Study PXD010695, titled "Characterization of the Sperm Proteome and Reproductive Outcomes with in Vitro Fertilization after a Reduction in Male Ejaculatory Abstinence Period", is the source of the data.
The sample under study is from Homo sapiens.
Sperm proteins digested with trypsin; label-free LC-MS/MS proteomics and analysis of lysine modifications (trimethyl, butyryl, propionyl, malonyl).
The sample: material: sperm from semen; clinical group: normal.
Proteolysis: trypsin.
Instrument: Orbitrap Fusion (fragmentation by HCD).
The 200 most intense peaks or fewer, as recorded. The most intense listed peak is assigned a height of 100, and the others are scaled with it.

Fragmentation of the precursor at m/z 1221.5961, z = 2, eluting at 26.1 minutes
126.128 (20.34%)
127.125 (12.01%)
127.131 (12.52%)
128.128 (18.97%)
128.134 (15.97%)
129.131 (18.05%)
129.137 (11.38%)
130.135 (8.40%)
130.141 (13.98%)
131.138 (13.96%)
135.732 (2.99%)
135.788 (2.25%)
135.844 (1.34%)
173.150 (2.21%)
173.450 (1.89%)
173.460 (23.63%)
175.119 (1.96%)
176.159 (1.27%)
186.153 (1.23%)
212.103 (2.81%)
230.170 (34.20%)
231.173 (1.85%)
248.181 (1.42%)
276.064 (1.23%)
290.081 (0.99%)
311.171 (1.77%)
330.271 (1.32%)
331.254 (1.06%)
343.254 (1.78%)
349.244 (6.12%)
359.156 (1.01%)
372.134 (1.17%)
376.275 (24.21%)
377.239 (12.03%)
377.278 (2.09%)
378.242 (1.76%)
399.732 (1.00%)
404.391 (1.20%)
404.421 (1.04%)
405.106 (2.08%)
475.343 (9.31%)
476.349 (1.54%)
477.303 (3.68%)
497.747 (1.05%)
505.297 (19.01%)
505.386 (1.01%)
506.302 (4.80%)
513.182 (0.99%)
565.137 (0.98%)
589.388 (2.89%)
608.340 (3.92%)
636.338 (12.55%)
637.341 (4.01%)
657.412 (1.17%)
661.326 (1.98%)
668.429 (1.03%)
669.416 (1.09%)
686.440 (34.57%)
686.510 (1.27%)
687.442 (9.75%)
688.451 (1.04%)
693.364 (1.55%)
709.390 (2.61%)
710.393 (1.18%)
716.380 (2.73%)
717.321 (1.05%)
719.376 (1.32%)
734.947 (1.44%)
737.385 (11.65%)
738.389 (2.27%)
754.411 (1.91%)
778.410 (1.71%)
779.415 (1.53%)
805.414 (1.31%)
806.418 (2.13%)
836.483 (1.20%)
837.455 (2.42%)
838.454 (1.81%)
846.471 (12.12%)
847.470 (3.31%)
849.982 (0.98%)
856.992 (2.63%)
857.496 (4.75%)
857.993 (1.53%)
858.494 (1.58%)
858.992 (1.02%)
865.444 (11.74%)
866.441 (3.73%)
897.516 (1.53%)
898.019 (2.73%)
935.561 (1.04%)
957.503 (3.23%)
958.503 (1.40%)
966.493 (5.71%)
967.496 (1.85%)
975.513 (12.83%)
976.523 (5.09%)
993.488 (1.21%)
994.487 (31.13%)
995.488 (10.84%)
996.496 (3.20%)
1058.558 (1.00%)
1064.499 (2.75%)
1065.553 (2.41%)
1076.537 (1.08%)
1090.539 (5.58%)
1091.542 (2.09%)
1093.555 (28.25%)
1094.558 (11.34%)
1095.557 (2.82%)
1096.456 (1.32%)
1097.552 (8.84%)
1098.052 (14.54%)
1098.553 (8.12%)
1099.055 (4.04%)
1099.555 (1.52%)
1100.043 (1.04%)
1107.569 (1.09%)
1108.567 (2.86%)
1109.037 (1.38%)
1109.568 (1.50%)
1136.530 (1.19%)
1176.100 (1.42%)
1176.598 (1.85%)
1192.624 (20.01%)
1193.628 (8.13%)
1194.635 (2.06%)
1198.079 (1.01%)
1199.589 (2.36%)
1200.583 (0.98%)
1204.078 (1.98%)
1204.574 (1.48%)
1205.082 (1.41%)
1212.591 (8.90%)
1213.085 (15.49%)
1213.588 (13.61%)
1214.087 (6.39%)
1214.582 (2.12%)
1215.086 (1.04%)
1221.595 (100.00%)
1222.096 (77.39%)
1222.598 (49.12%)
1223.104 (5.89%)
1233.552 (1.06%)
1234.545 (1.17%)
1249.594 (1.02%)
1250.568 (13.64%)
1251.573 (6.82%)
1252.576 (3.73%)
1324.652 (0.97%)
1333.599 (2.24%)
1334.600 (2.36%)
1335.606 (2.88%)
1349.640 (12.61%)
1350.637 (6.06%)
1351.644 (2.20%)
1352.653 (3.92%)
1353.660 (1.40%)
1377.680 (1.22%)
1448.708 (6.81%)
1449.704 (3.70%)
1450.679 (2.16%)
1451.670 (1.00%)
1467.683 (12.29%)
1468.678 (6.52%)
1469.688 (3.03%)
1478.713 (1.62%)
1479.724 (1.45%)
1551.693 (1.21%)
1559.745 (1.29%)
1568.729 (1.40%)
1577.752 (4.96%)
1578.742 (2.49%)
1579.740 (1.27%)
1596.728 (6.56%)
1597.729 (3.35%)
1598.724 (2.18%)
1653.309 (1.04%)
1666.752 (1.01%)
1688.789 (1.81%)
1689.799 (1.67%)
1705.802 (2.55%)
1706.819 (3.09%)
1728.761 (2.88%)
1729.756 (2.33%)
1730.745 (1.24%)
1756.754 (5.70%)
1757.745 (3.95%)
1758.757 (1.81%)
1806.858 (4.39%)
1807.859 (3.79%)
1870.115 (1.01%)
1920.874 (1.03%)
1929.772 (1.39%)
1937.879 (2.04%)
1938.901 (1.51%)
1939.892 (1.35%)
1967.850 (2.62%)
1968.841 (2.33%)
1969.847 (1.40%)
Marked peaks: 126.128 [reporter ion], 127.125 [reporter ion], 127.131 [reporter ion], 128.128 [reporter ion], 128.134 [reporter ion], 129.131 [reporter ion], 129.137 [reporter ion], 130.135 [reporter ion], 130.141 [reporter ion], 131.138 [reporter ion], 212.103 [int(PN)], 230.170 [intact tag], 231.173 [intact tag 13C], 276.064 [int(C[Carbamidomethyl]D)], 290.081 [int(EC[Carbamidomethyl])], 311.171 [int(PNV)], 349.244 [a1], 359.156 [int(TQE)], 372.134 [int(C[Carbamidomethyl]PN)], 376.275 [y1], 377.239 [b1], 377.278 [y1 13C], 378.242 [b1 13C], 405.106 [int(C[Carbamidomethyl]DE)], 475.343 [y2], 476.349 [y2 13C], 477.303 [a2], 505.297 [b2], 506.302 [b2 13C], 565.137 [int(C[Carbamidomethyl]DEC[Carbamidomethyl])], 589.388 [y3], 608.340 [a3], 636.338 [b3], 637.341 [b3 13C], 668.429 [y4-H2O], 669.416 [y4-NH3], 686.440 [y4], 687.442 [y4 13C], 688.451 [y4 13C2], 709.390 [a4], 710.393 [a4 13C], 719.376 [b4-H2O], 737.385 [b4], 738.389 [b4 13C], 846.471 [y5], 847.470 [y5 13C], 865.444 [b5], 866.441 [b5 13C], 957.503 [y6-H2O], 958.503 [y6-H2O 13C], 966.493 [a6], 967.496 [a6 13C], 975.513 [y6], 976.523 [y6 13C], 994.487 [b6], 995.488 [b6 13C], 996.496 [b6 13C2], 1065.553 [a7], 1076.537 [b7-NH3], 1090.539 [y7], 1091.542 [y7 13C], 1093.555 [b7], 1094.558 [b7 13C], 1095.557 [b7 13C2], 1192.624 [b8], 1193.628 [b8 13C], 1194.635 [b8 13C2], 1212.591 [parent-H2O^2+], 1213.085 [parent-NH3^2+], 1213.588 [parent-NH3^2+ 13C], 1214.087 [parent-NH3^2+ 13C2], 1214.582 [parent-NH3^2+ 13C3], 1221.595 [parent^2+], 1222.096 [parent^2+ 13C], 1222.598 [parent^2+ 13C2], 1223.104 [parent^2+ 13C3], 1233.552 [y8-NH3], 1250.568 [y8], 1251.573 [y8 13C], 1252.576 [y8 13C2], 1324.652 [a9], 1349.640 [y9], 1350.637 [y9 13C], 1351.644 [y9 13C2], 1352.653 [b9], 1353.660 [b9 13C], 1448.708 [y10], 1449.704 [y10 13C], 1467.683 [b10], 1468.678 [b10 13C], 1469.688 [b10 13C2], 1559.745 [y11-H2O], 1568.729 [a11], 1577.752 [y11], 1596.728 [b11], 1597.729 [b11 13C], 1598.724 [b11 13C2], 1688.789 [y12-NH3], 1689.799 [y12-NH3 13C], 1705.802 [y12], 1706.819 [y12 13C], 1728.761 [a12], 1729.756 [a12 13C], 1730.745 [a12 13C2], 1756.754 [b12], 1757.745 [b12 13C], 1758.757 [b12 13C2], 1806.858 [y13], 1807.859 [y13 13C], 1920.874 [y14-NH3], 1967.850 [b14], 1968.841 [b14 13C], 1969.847 [b14 13C2]
Top candidate: [TMT6plex]-FQMTQEVVC[Carbamidomethyl]DEC[Carbamidomethyl]PNVK[TMT6plex] (0.99)
Formula: C98[13C]8H170N24[15N]2O33S3; Protein: DnaJ homolog subfamily B member 11 (DNAJB11, Q9UBS4); Organism: Homo sapiens; Stretches of unproven order: none